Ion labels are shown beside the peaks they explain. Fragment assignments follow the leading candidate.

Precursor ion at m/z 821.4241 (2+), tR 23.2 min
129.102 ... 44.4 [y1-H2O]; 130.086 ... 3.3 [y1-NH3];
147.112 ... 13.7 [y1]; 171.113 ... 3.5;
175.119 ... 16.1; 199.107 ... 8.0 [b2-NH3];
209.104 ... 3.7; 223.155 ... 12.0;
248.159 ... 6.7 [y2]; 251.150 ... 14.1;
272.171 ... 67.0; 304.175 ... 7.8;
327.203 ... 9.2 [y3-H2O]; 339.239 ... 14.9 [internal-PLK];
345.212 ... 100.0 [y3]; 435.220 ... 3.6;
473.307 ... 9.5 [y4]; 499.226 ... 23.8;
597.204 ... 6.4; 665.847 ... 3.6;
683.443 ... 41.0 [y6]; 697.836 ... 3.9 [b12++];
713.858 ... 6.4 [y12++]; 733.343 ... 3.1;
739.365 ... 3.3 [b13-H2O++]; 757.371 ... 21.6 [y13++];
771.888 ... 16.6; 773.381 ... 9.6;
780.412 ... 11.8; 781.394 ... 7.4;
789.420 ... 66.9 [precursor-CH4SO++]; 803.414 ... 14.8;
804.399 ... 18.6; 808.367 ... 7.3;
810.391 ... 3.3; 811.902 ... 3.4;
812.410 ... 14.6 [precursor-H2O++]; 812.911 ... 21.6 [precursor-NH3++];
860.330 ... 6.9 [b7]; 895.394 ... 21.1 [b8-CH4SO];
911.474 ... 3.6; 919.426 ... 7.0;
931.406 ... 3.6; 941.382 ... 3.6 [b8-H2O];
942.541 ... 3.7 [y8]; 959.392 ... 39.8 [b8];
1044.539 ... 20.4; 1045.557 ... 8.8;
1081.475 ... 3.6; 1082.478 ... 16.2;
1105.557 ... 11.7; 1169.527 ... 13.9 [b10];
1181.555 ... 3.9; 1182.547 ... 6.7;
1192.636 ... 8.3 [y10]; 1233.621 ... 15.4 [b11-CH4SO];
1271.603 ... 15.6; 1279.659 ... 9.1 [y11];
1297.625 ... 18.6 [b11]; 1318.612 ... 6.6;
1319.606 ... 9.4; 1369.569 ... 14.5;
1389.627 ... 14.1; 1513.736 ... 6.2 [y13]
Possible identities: {"KSM(ox)SSYC(cam)VPLKPTK": "99%"}
Mods: oxidation on M3 and carbamidomethylation on C7; Formula: C71H120N18O22S2; Monoisotopic mass: 1640.8266 Da; Mass error: +4.3 ppm; Bond coverage: 11 of 13; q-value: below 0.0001; Protein match: Calcium-transporting ATPase (100113791, A0A7M7T782); Residues: 492-505; Taxon: Nasonia vitripennis; Order not shown by the fragments: S5-Y6, P9-L10

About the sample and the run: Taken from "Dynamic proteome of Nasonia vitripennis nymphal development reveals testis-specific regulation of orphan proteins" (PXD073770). Source organism: Nasonia vitripennis. The protein sample was treated with trypsin for digestion. Acquired on Q Exactive HF.